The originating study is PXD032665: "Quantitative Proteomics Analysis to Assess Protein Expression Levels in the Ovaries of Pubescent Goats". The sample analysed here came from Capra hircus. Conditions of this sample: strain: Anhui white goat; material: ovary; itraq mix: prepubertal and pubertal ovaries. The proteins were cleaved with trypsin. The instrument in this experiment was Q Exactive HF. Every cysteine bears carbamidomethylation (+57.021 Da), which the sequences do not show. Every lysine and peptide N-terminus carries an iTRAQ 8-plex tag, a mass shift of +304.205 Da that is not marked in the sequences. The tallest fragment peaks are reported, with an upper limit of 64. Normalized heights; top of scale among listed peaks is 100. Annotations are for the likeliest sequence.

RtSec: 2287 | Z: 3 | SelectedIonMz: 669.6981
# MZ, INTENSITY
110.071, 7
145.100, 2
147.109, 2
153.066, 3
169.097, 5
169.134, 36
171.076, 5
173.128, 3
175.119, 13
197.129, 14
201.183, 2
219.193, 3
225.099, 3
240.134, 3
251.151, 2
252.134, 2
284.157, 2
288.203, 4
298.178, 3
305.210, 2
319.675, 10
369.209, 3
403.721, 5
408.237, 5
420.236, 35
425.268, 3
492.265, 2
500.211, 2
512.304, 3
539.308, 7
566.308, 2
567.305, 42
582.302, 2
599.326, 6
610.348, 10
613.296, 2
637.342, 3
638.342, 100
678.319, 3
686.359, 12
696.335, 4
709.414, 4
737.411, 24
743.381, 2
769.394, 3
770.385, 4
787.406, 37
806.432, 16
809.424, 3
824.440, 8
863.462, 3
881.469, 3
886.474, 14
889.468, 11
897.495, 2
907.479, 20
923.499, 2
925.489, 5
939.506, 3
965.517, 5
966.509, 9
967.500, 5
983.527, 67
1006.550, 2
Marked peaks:
b3	638.342
y9	983.527
b2	567.305
y7	787.406
internal-VP-CO	169.134
b1	420.236
b4	737.411
b6-H2O	907.479
b5-H2O	806.432
y8	886.474
internal-VP	197.129
y1	175.119
y6	686.359
a3	610.348
y9-NH3	966.509
b5	824.440
imm. H	110.071
a2	539.308
y5	599.326
y9-H2O	965.517
y3-NH3	408.237
b6	925.489
y7-NH3	770.385
a4	709.414
y2	288.203
y4	512.304
y3	425.268
y7-H2O	769.394
internal-TVP	298.178
internal-SH	225.099
internal-HL	251.151
y9++	492.265
a6	897.495
y5-NH3	582.302
b7-H2O	1006.550
Sequences that fit:
1. DFAVSTVPVTSSSHLR [0.99]
Theoretical neutral mass: 2006.0740 Da | Mass error: -0.7 ppm | Matched intensity: 84% | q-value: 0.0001 | Order not shown by the fragments: none